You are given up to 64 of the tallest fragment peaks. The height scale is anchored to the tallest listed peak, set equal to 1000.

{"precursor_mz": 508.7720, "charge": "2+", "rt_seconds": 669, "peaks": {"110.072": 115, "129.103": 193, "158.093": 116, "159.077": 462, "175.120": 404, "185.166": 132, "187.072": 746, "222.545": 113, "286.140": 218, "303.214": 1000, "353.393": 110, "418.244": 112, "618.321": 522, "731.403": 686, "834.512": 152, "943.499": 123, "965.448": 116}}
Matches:
- DAVIAEDKR 0.99
Modified residues: none | Elemental formula: C42H73N13O16 | Monoisotopic mass: 1015.5298 Da | Bonds covered: 6 of 8 | Observed mass: 1015.529 Da
Ion assignments: [(158.093, "y1-17"), (159.077, "a2"), (175.120, "y1"), (187.072, "b2"), (286.140, "b3"), (303.214, "y2"), (418.244, "y3"), (618.321, "y5"), (731.403, "y6")]

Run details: The digestion used trypsin. Data were collected with HCD fragmentation on Q Exactive HF.